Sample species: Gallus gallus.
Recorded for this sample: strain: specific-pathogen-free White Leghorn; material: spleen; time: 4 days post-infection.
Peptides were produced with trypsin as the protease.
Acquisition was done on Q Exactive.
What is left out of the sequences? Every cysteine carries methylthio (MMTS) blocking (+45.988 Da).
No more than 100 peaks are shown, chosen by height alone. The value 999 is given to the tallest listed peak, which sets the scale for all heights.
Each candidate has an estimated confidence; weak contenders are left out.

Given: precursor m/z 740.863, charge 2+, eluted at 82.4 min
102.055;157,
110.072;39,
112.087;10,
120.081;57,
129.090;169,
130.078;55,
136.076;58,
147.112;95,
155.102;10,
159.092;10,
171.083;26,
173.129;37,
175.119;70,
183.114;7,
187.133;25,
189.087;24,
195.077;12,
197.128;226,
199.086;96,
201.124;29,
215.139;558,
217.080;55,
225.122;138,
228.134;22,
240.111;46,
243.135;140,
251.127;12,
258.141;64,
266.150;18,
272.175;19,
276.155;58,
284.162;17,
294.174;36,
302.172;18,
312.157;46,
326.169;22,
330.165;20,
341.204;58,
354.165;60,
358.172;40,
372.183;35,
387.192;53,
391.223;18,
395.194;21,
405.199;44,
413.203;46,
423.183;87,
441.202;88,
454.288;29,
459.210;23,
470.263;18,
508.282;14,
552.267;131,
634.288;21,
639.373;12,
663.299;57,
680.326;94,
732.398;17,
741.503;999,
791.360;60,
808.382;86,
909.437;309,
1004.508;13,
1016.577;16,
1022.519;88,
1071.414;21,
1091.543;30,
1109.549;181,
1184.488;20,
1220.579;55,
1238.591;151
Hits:
* EIESLTQQFEEK (very strong)
Modifications: none
Molecular formula: C64H101N15O25
Protein: Myosin-11 (MYH11, P10587)
Location: 1406-1417
Species: Gallus gallus
Neutral mass: 1479.711 Da
Order not fixed by the main ion series: E1-I2
Interpreted peaks:
| m/z | ion |
|---|---|
| 102.055 | a1 |
| 120.081 | Imm-F |
| 147.112 | y1 |
| 173.129 | int(SL-CO) |
| 183.114 | int(SL-H2O) |
| 189.087 | int(ES-CO) |
| 201.124 | int(SL) |
| 215.139 | a2 |
| 217.080 | int(ES) |
| 225.122 | b2-H2O |
| 243.135 | b2 |
| 276.155 | y2 |
| 284.162 | int(SLT-H2O) |
| 302.172 | int(SLT) |
| 312.157 | int(IES-H2O) |
| 330.165 | int(IES) |
| 354.165 | b3-H2O |
| 358.172 | int(TQQ) |
| 387.192 | y3-H2O |
| 405.199 | y3 |
| 441.202 | b4-H2O |
| 459.210 | b4 |
| 552.267 | y4 |
| 663.299 | y5-NH3 |
| 680.326 | y5 |
| 791.360 | y6-NH3 |
| 808.382 | y6 |
| 909.437 | y7 |
| 1004.508 | y8-H2O |
| 1022.519 | y8 |
| 1091.543 | y9-H2O |
| 1109.549 | y9 |
| 1220.579 | y10-H2O |
| 1238.591 | y10 |